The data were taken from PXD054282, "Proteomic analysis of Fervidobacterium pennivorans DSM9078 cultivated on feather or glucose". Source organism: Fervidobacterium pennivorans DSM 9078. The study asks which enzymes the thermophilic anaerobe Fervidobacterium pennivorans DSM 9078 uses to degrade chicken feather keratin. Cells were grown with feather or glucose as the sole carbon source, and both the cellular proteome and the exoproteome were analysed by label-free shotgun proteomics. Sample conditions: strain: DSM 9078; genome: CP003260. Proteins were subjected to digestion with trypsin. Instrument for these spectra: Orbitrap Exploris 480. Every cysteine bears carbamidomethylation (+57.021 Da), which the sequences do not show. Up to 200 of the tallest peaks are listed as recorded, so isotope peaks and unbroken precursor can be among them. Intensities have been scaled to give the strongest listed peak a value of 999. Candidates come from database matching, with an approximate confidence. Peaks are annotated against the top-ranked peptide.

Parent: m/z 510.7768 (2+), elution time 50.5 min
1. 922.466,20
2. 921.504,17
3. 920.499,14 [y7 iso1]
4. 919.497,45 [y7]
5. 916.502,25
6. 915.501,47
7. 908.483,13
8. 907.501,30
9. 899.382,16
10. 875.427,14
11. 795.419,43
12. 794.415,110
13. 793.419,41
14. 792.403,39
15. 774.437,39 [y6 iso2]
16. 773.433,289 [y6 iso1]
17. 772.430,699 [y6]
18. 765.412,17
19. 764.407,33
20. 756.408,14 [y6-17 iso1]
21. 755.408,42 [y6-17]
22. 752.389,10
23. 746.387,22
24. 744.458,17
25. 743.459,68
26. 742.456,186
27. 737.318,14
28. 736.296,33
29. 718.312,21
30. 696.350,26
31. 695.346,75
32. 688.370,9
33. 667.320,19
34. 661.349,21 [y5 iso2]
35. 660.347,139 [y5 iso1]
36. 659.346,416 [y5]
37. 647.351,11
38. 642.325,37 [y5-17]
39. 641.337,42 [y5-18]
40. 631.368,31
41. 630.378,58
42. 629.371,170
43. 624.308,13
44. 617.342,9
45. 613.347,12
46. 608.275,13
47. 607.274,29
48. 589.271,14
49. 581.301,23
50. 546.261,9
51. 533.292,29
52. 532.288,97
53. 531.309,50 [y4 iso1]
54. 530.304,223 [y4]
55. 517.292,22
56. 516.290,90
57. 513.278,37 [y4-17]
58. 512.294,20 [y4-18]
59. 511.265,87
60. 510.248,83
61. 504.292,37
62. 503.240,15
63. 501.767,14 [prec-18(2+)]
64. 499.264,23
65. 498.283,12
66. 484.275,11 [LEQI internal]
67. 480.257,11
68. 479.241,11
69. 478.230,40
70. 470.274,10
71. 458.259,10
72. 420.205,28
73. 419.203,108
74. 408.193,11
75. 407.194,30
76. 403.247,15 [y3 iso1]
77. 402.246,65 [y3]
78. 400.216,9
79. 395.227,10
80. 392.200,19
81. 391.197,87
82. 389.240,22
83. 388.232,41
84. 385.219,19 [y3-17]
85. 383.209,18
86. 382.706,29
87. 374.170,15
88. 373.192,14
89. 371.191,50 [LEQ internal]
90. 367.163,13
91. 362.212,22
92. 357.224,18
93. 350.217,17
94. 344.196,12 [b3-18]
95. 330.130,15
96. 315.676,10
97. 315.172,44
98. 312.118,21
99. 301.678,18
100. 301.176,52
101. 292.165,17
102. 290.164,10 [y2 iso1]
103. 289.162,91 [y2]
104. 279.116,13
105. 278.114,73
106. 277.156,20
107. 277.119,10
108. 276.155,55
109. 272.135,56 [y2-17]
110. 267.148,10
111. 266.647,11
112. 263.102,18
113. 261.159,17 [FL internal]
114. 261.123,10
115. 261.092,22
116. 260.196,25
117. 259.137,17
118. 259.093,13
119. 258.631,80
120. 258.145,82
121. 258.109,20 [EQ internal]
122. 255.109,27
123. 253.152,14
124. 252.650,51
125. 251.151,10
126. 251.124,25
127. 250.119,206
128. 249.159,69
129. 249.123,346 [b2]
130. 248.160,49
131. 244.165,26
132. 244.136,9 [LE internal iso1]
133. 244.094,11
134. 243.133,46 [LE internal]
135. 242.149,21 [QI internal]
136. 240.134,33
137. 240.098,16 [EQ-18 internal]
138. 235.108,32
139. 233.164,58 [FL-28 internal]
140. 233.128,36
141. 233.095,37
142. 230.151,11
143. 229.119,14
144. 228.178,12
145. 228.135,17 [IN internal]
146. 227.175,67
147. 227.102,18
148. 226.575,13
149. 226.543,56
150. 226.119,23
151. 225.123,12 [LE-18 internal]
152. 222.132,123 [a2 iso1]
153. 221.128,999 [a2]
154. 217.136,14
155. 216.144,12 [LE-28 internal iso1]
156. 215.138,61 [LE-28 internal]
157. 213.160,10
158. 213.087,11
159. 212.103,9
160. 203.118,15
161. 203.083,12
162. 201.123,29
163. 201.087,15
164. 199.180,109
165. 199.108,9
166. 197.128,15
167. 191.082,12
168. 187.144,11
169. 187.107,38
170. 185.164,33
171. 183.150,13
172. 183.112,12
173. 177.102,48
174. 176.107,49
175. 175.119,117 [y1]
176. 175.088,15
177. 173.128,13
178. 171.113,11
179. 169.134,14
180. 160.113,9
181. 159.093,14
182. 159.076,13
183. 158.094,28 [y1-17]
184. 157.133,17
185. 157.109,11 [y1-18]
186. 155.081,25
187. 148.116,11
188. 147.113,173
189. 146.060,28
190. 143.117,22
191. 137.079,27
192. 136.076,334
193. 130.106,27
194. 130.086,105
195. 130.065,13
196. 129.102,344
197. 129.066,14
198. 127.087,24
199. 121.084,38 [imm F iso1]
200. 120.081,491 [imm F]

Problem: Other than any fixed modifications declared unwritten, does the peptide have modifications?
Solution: No, there is none to report.

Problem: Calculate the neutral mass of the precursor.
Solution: In daltons, 1019.539, from (m/z − 1.00728) × 2.

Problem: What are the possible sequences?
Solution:
1. TFLEQINR, very strong, 99%
Likely also present: FDRIPYEEAMEK (3+, m/z 509.91): y1 147.113, b2 263.102, y2 276.155, y3 407.194, b3 419.203, y4 478.230, b4 532.288, y5 607.274, b6 792.403, y7 899.382